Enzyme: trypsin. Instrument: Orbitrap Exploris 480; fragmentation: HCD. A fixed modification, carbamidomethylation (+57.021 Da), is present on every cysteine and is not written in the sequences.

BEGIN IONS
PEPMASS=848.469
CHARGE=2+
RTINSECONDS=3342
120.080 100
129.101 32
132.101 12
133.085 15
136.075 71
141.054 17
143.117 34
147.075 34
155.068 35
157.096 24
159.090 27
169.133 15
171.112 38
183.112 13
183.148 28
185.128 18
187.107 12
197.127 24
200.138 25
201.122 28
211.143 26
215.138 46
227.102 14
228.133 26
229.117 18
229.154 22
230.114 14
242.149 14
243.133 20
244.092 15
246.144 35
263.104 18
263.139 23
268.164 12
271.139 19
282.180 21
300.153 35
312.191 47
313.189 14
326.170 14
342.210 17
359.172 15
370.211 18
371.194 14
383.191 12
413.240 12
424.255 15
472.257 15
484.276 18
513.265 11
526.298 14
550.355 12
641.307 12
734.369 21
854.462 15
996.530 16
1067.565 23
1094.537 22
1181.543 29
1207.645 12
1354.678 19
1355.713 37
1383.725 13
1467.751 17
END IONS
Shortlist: {"GIELAEQLAAALGGGVVGA": "99%"}
Modified residues: none
Calculated mass: 1694.9203 Da
Explained intensity: 20%
Bond coverage: 9 of 18
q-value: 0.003
Neutral mass: 1694.923 Da
Peptide ends: one end was not made by the enzyme
Residues the ladder does not order: G1-I2, E6-L8, L12-V16, G18-A19
Fragment matches:
* 143.117 = a2
* 147.075 = y2
* 171.112 = b2
* 228.133 = y3-H2O
* 246.144 = y3
* 300.153 = b3
* 413.240 = b4
* 484.276 = b5
* 854.462 = b8
* 996.530 = b10
* 1067.565 = b11